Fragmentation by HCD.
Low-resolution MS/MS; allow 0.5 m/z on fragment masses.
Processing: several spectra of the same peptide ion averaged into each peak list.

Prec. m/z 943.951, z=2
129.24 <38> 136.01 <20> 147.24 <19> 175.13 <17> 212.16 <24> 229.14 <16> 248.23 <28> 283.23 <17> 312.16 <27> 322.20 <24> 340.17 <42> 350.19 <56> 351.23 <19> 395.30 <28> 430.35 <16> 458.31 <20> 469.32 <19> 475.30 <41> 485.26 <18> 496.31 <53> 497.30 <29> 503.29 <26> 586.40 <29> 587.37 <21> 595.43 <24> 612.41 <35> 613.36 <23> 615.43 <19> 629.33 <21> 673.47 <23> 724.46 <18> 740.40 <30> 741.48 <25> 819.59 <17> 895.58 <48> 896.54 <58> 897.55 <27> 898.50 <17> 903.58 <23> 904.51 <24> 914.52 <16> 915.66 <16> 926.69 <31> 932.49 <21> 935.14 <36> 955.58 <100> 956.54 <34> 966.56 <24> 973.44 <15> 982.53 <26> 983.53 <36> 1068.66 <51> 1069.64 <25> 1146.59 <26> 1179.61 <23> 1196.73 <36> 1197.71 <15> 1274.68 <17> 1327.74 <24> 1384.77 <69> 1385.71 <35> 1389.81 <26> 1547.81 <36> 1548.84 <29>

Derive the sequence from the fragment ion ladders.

The neutral mass calculated from the precursor m/z 943.951 and charge 2+ is 1885.887 Da.

For the y series, read from the C-terminus and start from water plus a proton (19.018):
y1 147.24: +128.22 = K/Q
y2 248.23: +100.99 = T
y3 395.30: +147.07 = F
y4 496.31: +101.01 = T
y5 595.43: +99.12 = V
y6 724.46: +129.03 = E
y8 898.50: +174.04 = a gap that could be A + C, or S + S
y9 955.58: +57.08 = G
y10 1068.66: +113.08 = L/I
y11 1196.73: +128.07 = K/Q
y12 1327.74: +131.01 = M
y13 1384.77: +57.03 = G
y14 1547.81: +163.04 = Y
Remaining mass between the last y ion and MH+: 339.08 = residues left unassigned

For the b series, read from the N-terminus and start from a proton (1.007):
b(n) 212.16: +211.15 = a gap that could be N + P
b(n) 340.17: +128.01 = a gap that could be K/Q, or A + G
b(n) 503.29: +163.12 = Y
b(n) 932.49: +429.20 = residues left unassigned

Result: (211.15 Da)(128.01 Da)YGM(K/Q)LG(174.04 Da)EVTFT(K/Q), incomplete where a mass is shown. L stands for leucine or isoleucine, which have the same mass.

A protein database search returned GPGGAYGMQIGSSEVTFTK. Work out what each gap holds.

GPG accounts for the 211.15 gap (calc. 211.096).
GA accounts for the 128.01 gap (calc. 128.059).
SS accounts for the 174.04 gap (calc. 174.064).
Its calculated mass is 1885.888 Da, and the precursor gives 1885.887.

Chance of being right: 99%
Fragment assignments:
- y1-H2O, 129.24
- imm. Y, 136.01
- y1, 147.24
- b3, 212.16
- y2, 248.23
- a5, 312.16
- b5-H2O, 322.20
- b5, 340.17
- y3, 395.30
- y9-H2O^2+, 469.32
- a6, 475.30
- b6-H2O, 485.26
- y4, 496.31
- b6, 503.29
- y5, 595.43
- b8-H2O, 673.47
- y6, 724.46
- y8, 898.50
- a10, 904.51
- b10-H2O, 914.52
- y18^2+, 915.66
- b10, 932.49
- prec-H2O^2+, 935.14
- y9, 955.58
- y9 isotope, 956.54
- y10, 1068.66
- y10 isotope, 1069.64
- b13-NH3, 1146.59
- y11-NH3, 1179.61
- y11, 1196.73
- y11 isotope, 1197.71
- b14-H2O, 1274.68
- y12, 1327.74
- y13, 1384.77
- y13 isotope, 1385.71
- y14, 1547.81
- y14 isotope, 1548.84